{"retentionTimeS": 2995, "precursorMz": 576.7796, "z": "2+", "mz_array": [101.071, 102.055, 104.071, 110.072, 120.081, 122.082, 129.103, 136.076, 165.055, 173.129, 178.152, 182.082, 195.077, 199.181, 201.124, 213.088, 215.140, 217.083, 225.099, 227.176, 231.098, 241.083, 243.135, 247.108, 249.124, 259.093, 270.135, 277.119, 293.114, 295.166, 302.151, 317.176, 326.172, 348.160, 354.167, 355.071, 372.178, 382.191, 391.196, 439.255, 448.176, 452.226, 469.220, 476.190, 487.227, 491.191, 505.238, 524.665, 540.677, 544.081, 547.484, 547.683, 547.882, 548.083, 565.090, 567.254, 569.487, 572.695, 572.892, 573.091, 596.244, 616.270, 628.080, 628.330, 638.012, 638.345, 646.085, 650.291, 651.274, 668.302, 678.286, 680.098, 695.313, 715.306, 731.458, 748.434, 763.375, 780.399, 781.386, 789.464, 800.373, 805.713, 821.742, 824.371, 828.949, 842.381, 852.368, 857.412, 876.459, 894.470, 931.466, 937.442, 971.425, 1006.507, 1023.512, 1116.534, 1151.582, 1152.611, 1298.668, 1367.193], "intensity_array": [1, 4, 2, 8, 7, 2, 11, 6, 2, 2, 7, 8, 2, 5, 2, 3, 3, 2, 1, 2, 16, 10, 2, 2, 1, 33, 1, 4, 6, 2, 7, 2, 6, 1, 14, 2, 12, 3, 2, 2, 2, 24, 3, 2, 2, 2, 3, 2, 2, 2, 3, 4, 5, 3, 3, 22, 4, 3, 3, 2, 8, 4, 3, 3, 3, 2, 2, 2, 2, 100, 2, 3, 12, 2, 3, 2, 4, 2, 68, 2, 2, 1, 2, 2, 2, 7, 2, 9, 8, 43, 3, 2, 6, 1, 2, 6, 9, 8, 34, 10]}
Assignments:
182.08	y1
452.23	y3
567.25	y4
668.30	y5
781.39	y6
391.20	y6^2+
894.47	y7
1023.51	y8
259.09	b2
372.18	b3
650.29	y5-18
651.27	y5-17
763.38	y6-18
382.19	y6-18^2+
876.46	y7-18
241.08	b2-18
354.17	b3-18
102.06	a1
231.10	a2
199.18	internal LL-28
215.14	internal LT
217.08	internal TD
227.18	internal LL
243.14	internal EL
487.23	internal TDNR
136.08	Y immonium
Assignment: EELLTDNRY, probability 0.99
Mods: none
Molecular formula: C49H77N13O19
Theoretical neutral mass: 1151.5459 Da
Precursor mass error: -1.1 ppm
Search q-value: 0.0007
From protein: Signal recognition particle subunit SRP68 (SRP68, Q9UHB9)
Protein positions: 115-123
Residues the ladder does not order: N7-R8
Probably mixed in: HSDQQVFEY, 2+, precursor 576.75. Ions: b2 225.10, b5 596.24, b6 695.31, b7 842.38, b8 971.43

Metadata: The sample under study is from Homo sapiens. Experimental condition: strain: HCT116; material: colon cancer cells. No protease step here; the peptides were measured undigested. The instrument in this experiment was Orbitrap Fusion Lumos.